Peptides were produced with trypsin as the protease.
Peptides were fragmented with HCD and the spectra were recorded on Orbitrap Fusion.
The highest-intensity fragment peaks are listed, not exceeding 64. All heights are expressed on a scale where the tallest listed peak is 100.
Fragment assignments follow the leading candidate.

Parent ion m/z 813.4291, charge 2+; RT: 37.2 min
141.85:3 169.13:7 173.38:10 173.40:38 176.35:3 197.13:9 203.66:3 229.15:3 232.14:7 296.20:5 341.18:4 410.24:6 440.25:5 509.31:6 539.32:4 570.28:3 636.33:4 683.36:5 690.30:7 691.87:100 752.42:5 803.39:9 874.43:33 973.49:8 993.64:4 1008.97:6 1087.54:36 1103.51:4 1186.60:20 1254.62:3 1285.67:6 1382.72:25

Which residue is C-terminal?
Arginine [R].

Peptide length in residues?
16 amino acid residues.

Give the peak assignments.
169.13 = internal-VP-CO; 197.13 = internal-VP; 232.14 = y2; 296.20 = internal-VPV; 341.18 = b4; 410.24 = internal-PVVN; 440.25 = b5; 509.31 = internal-PVVNV; 539.32 = b6; 636.33 = b7-NH3; 683.36 = y13-NH3(2+); 690.30 = y6; 691.87 = y13(2+); 752.42 = b8; 803.39 = y7; 874.43 = y8; 973.49 = y9; 1087.54 = y10; 1186.60 = y11; 1285.67 = y12; 1382.72 = y13

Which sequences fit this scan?
SGVPVVNVALDEVN(+0.98)GR
Posterior probability: 90%
Not ruled out: n/a

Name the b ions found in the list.
b4, b5, b6 and b8.

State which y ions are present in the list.
y2, y6, y7, y8, y9, y10, y11, y12 and y13.

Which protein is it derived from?
ANTAR domain protein (FEAC_27820, A0A0D8FQD6), residues 109 to 124.